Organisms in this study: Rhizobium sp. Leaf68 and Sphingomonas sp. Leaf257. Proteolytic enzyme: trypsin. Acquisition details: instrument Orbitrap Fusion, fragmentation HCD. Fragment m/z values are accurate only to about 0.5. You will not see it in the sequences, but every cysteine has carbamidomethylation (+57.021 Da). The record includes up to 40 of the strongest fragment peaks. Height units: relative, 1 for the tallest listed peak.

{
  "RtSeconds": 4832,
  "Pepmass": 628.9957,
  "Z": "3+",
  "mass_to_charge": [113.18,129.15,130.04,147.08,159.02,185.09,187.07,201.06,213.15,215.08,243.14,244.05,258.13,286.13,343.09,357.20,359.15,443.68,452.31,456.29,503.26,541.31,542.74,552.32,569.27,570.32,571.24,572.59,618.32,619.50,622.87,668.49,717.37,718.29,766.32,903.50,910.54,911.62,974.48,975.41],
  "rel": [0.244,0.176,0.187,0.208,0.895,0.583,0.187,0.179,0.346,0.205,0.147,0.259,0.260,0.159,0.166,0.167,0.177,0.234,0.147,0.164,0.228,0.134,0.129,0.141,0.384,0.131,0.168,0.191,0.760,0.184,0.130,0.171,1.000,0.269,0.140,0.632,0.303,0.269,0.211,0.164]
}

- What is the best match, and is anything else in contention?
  {"LVAEGVVDQAWVDENIK": 0.99}

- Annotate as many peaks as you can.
  129.15  y(1)-H2O
130.04  y(1)-NH3
147.08  y(1)
159.02  Imm-W
185.09  a(2)
213.15  b(2)
243.14  y(2)-NH3
357.20  y(3)-NH3
359.15  y(6)++
452.31  y(7)++ or b(5)-H2O
456.29  b(9)++
503.26  y(4)
541.31  a(6)
569.27  b(6)
570.32  b(6) isotope
618.32  y(5)
619.50  y(5) isotope
668.49  b(7)
717.37  y(6)
718.29  y(6) isotope
903.50  y(7)
974.48  y(8)
975.41  y(8) isotope